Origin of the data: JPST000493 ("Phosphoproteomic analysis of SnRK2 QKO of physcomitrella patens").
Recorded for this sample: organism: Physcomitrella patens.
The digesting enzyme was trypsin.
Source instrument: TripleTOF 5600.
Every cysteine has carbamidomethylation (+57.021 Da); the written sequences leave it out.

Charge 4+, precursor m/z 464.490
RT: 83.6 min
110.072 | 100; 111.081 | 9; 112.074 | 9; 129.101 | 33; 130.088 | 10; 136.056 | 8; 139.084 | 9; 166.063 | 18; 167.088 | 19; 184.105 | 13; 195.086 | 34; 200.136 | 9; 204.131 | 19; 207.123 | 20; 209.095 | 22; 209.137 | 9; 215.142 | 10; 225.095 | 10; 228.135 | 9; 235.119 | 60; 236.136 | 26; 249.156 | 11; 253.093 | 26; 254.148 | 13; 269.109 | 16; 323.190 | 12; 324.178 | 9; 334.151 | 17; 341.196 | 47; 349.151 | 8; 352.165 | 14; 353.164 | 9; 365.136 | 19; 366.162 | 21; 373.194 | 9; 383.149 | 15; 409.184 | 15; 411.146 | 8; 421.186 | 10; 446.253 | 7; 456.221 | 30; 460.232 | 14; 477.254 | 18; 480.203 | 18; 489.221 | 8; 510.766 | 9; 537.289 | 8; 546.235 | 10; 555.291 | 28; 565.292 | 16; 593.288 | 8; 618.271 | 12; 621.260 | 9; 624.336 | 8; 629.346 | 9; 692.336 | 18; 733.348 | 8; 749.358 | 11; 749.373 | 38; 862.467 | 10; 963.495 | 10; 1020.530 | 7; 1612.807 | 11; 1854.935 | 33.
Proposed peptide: NKPHMNIGTIGHVDHGK
Confidence: very strong, 99%
Runners-up: none close
Calculated mass: 1853.9319 Da; Bond coverage: 12 of 16; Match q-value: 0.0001
Assignments: 110.072 = imm H; 129.101 = y1-H2O; 130.088 = y1-NH3; 204.131 = y2; 341.196 = y3; 352.165 = int(HVD); 353.164 = b6-NH3^2; 366.162 = int(PHM); 383.149 = int(HMN); 409.184 = int(GHVD); 456.221 = y4; 460.232 = y13^3; 477.254 = b4; 480.203 = int(PHMN); 489.221 = int(HVDH); 510.766 = y10^2; 555.291 = y5; 593.288 = int(PHMNI); 624.336 = y12^2; 692.336 = y6; 749.373 = y7; 862.467 = y8; 963.495 = y9; 1020.530 = y10; 1612.807 = y15; 1854.935 = prec